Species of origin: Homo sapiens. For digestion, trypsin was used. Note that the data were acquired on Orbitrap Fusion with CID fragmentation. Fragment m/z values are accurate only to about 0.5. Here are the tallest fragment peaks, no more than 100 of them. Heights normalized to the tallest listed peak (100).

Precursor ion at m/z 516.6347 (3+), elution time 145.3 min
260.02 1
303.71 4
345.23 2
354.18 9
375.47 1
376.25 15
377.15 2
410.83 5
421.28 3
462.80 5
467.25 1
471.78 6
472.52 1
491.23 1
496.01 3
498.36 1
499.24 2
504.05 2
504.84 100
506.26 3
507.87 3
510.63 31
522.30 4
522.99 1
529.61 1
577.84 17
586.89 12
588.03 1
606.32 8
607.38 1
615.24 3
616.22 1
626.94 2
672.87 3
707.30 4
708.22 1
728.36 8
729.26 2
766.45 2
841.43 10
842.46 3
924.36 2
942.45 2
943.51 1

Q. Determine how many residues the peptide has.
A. Its length is 11 residues.

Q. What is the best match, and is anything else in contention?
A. MQLLEIITTEK[TMT6plex]
Estimated confidence: 0.99

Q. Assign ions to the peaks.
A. 303.71 = y3²⁺, 354.18 = y4²⁺, 376.25 = y1, 377.15 = y1+i, 410.83 = y5²⁺, 421.28 = b7²⁺, 462.80 = b8-H2O²⁺, 471.78 = b8²⁺, 510.63 = parent-H2O³⁺, 522.30 = b9²⁺, 577.84 = b10-H2O²⁺, 586.89 = b10²⁺, 606.32 = y3, 607.38 = y3+i, 615.24 = b5, 616.22 = b5+i, 707.30 = y4, 708.22 = y4+i, 728.36 = b6, 729.26 = b6+i, 841.43 = b7, 842.46 = b7+i, 942.45 = b8, 943.51 = b8+i

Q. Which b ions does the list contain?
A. b5, b6, b7, b8, b9 and b10.

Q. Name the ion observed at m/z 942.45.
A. The identity of the m/z 942.45 peak is b8: the first 8 residues (MQLLEIIT), charge 1+.

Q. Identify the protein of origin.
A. Trifunctional enzyme subunit alpha, mitochondrial (HADHA, P40939), residues 506 to 516.